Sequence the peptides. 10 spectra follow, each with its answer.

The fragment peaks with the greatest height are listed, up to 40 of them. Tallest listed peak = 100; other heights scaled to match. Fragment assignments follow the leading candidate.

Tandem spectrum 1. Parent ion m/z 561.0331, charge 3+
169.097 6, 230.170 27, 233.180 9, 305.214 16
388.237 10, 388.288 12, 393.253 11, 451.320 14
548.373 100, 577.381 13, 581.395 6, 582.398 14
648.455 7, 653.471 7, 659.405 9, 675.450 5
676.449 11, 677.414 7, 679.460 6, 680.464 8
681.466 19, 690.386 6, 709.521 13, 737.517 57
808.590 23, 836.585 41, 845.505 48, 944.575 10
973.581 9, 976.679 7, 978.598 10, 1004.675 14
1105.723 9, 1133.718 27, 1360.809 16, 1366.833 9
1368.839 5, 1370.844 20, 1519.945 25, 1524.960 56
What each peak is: 451.320 y1, 548.373 y2, 677.414 y3, 845.505 y5, 944.575 y6, 737.517 b1, 836.585 b2, 1004.675 b4, 1133.718 b5, 659.405 y3-18, 709.521 a1, 808.590 a2, 976.679 a4, 1105.723 a5, 169.097 internal PA, 305.214 intact tag
Candidate: [TMTpro]-K[TMTpro]VPAEPK[TMTpro]
Confidence: 99%

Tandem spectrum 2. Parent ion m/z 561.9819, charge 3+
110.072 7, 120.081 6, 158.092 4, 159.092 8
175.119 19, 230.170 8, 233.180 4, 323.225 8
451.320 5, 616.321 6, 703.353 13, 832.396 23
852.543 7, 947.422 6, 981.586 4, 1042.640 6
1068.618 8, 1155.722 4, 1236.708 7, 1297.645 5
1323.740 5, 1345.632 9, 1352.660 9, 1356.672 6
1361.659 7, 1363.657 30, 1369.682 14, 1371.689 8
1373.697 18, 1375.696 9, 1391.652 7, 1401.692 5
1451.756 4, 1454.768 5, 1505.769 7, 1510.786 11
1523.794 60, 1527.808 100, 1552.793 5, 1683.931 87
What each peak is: 175.119 y1, 616.321 y5, 703.353 y6, 832.396 y7, 947.422 y8, 852.543 b2, 981.586 b3, 1068.618 b4, 1236.708 b6, 1323.740 b7, 158.092 y1-17, 1683.931 precursor, 159.092 imm. W
Candidate: [TMTpro]-K[TMTpro]DESPASWR
Confidence: 99%

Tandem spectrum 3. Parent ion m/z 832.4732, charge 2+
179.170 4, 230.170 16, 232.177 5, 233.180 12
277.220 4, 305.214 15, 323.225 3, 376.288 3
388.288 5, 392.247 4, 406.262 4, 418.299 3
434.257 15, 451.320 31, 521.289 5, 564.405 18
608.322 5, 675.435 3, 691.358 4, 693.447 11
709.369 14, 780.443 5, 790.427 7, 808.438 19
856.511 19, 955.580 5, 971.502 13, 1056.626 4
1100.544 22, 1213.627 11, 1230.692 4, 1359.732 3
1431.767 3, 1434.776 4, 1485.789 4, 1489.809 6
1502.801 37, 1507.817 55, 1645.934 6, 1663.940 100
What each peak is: 451.320 y1, 564.405 y2, 693.447 y3, 856.511 y4, 955.580 y5, 1056.626 y6, 1230.692 y8, 434.257 b1, 521.289 b2, 608.322 b3, 709.369 b4, 808.438 b5, 971.502 b6, 1100.544 b7, 1213.627 b8, 675.435 y3-18, 691.358 b4-18, 790.427 b5-18, 406.262 a1, 780.443 a5, 1663.940 precursor, 305.214 intact tag
Candidate: [TMTpro]-ESSTVYELK[TMTpro]
Confidence: 99%

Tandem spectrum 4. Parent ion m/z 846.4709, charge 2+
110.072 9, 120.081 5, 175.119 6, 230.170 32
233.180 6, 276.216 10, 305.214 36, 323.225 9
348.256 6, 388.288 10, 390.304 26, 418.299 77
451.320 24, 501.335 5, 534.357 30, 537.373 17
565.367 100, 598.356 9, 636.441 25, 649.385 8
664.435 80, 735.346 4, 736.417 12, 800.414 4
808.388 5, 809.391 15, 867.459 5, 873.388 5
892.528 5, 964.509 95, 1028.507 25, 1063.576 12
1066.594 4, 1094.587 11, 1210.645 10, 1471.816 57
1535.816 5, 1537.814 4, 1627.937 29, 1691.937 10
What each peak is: 451.320 y1, 598.356 y2, 800.414 y4, 1028.507 y6, 418.299 b1, 565.367 b2, 664.435 b3, 892.528 b5, 1094.587 b7, 534.357 y2-64, 649.385 y3-64, 736.417 y4-64, 867.459 y5-64, 964.509 y6-64, 1063.576 y7-64, 1210.645 y8-64, 390.304 a1, 537.373 a2, 636.441 a3, 1066.594 a7, 1691.937 precursor, 120.081 imm. F, 305.214 intact tag
Candidate: [TMTpro]-LFVPMSDM[Oxidation]K[TMTpro]
Confidence: 99%

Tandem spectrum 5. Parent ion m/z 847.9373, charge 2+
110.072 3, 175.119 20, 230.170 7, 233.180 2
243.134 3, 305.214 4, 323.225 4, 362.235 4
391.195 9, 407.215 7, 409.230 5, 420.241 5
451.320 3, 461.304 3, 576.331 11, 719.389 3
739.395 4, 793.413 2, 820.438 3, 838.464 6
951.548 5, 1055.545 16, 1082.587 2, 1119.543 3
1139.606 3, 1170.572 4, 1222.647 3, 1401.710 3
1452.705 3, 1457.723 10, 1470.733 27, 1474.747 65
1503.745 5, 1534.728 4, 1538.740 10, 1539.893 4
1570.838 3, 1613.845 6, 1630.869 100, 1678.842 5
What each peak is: 175.119 y1, 409.230 y3, 1119.543 y9, 362.235 b1, 461.304 b2, 576.331 b3, 739.395 b4, 838.464 b5, 951.548 b6, 1082.587 b7, 1139.606 b8, 793.413 y7-64, 1055.545 y9-64, 1170.572 y10-64, 1222.647 b9-64, 110.072 imm. H, 305.214 intact tag
Candidate: [TMTpro]-GVDYVIMGM[Oxidation]PHR
Confidence: 99%

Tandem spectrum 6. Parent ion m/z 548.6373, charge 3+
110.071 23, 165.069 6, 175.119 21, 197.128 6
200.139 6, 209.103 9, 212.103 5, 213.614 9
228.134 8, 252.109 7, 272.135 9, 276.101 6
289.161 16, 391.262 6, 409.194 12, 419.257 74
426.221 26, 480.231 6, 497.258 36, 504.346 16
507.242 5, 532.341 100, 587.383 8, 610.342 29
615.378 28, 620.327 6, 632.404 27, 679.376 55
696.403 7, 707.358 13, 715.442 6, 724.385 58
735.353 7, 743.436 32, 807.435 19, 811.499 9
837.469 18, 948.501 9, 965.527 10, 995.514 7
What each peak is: 175.119 y1, 289.161 y2, 426.221 y3, 213.614 y3^2, 497.258 y4, 610.342 y5, 724.385 y6, 837.469 y7, 965.527 y8, 419.257 b1, 532.341 b2, 679.376 b3, 807.435 b4, 272.135 y2-17, 409.194 y3-17, 480.231 y4-17, 707.358 y6-17, 948.501 y8-17, 615.378 b3-64, 743.436 b4-64, 391.262 a1, 504.346 a2, 200.139 internal LN-28, 209.103 internal AH, 228.134 internal LN, 252.109 internal HN, 276.101 internal M[Oxidation]Q, 110.071 imm. H
Candidate: [TMTpro]-NLM[Oxidation]QLNLAHNR
Confidence: 99%

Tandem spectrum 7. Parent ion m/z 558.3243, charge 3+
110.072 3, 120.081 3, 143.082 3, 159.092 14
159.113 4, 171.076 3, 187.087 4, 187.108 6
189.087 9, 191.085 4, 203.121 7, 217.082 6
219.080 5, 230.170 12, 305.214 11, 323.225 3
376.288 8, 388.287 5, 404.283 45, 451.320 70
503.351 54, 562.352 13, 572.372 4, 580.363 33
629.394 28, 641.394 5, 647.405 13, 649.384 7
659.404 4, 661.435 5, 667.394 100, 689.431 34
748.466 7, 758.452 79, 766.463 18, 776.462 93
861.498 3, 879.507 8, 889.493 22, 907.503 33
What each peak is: 451.320 y1, 580.363 y2, 667.394 y3, 766.463 y4, 404.283 b1, 503.351 b2, 689.431 b3, 776.462 b4, 907.503 b5, 562.352 y2-18, 649.384 y3-18, 758.452 b4-18, 889.493 b5-18, 376.288 a1, 661.435 a3, 748.466 a4, 879.507 a5, 159.113 internal VS-28, 187.108 internal VS, 189.087 internal SE-28, 191.085 internal SM-28, 217.082 internal SE, 219.080 internal SM, 159.092 imm. W, 305.214 intact tag
Candidate: [TMTpro]-VVWSMVSEK[TMTpro]
Confidence: 99%

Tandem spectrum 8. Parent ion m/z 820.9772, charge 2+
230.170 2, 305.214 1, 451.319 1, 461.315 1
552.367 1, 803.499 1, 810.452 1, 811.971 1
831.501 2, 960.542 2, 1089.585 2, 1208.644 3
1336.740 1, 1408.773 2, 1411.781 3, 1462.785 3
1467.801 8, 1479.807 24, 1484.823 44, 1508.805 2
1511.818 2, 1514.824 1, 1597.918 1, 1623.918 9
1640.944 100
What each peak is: 451.319 y1, 552.367 y2, 810.452 y4, 461.315 b1, 831.501 b4, 960.542 b5, 1089.585 b6, 811.971 precursor-18^2, 1640.944 precursor, 305.214 intact tag
Candidate: [TMTpro]-RQLEEETK[TMTpro]
Confidence: 90%

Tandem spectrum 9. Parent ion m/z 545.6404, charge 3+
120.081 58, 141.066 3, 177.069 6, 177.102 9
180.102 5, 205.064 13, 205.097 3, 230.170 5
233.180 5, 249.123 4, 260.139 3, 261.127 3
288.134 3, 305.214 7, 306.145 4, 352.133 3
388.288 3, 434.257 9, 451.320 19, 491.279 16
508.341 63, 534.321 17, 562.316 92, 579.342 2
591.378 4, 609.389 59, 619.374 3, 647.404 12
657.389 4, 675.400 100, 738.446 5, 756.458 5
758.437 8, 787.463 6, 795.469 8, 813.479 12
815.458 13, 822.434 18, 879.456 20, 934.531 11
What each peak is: 451.320 y1, 508.341 y2, 609.389 y3, 756.458 y4, 813.479 y5, 434.257 b1, 491.279 b2, 562.316 b3, 675.400 b4, 822.434 b5, 879.456 b6, 591.378 y3-18, 738.446 y4-18, 795.469 y5-18, 657.389 b4-18, 758.437 b5-64, 815.458 b6-64, 534.321 a3, 647.404 a4, 177.069 internal M[Oxidation]G-28, 177.102 internal GF-28, 205.064 internal M[Oxidation]G, 205.097 internal GF, 249.123 internal FT, 261.127 internal LM[Oxidation], 288.134 internal GFT-18, 306.145 internal GFT, 352.133 internal M[Oxidation]GF, 120.081 imm. F, 305.214 intact tag
Candidate: [TMTpro]-EGALM[Oxidation]GFTGK[TMTpro]
Confidence: 99%

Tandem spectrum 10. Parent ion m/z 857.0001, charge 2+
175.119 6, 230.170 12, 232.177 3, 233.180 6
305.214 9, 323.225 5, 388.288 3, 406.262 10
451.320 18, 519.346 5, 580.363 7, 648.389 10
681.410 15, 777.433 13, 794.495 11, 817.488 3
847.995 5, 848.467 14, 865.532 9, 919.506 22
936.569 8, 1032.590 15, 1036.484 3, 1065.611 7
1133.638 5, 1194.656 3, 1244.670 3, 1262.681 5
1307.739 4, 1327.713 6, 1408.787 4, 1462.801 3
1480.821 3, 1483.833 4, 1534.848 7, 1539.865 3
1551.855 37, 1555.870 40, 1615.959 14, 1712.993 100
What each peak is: 451.320 y1, 580.363 y2, 681.410 y3, 794.495 y4, 865.532 y5, 936.569 y6, 1065.611 y7, 1194.656 y8, 1307.739 y9, 406.262 b1, 519.346 b2, 648.389 b3, 777.433 b4, 848.467 b5, 919.506 b6, 1032.590 b7, 1133.638 b8, 1262.681 b9, 1244.670 b9-18, 847.995 precursor-18^2, 1712.993 precursor, 305.214 intact tag
Candidate: [TMTpro]-TLEEAALTEK[TMTpro]
Confidence: 99%

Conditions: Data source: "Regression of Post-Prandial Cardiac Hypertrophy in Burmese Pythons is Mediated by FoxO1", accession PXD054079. Origin (species): Python bivittatus. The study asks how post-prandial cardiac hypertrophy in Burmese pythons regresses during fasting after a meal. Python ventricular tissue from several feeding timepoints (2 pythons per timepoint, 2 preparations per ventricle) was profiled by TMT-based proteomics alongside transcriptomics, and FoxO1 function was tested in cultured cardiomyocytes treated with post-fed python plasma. Proteins were subjected to digestion with trypsin. The experiment used Q Exactive HF-X as its mass spectrometer. Fragment m/z values are singly charged equivalents where a charge could be assigned, and as recorded otherwise.